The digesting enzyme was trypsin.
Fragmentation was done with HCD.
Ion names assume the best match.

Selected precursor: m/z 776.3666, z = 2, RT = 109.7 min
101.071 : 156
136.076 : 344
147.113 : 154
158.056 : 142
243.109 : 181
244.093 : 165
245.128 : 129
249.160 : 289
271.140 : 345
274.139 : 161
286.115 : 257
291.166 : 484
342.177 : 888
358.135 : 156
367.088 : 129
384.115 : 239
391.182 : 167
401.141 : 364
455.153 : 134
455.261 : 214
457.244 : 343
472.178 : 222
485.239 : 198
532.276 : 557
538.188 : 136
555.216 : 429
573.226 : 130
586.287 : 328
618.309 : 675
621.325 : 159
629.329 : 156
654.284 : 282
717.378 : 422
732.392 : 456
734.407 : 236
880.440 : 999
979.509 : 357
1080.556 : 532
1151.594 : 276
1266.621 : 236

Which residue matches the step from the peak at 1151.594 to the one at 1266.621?
The gap comes to 115.027. The residue that fits is aspartate (D), residue mass 115.027.

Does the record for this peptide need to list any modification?
Yes, as follows: carbamylation on the N-terminus.

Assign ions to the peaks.
147.113	y1 +K
391.182	y3 +DE
618.309	y6 +GGL
717.378	y7 +V
880.440	y8 +Y
979.509	y9 +V
1080.556	y10 +T
1151.594	y11 +A
1266.621	y12 +D
158.056	b1 +(+43.01)-N
286.115	b2 +Q
401.141	b3 +D
472.178	b4 +A
573.226	b5 +T
384.115	b3-NH3
455.153	b4-NH3
555.216	b5-H2O
654.284	b6-H2O
244.093	int(QD)
101.071	imm Q
136.076	imm Y

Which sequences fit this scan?
(+43.01)-NQDATVYVGGLDEK
Confidence: secure

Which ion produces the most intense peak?
Assignment for m/z 880.440: y8, i.e. the last 8 residues (YVGGLDEK), charge 1+.

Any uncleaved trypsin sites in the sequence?
None present.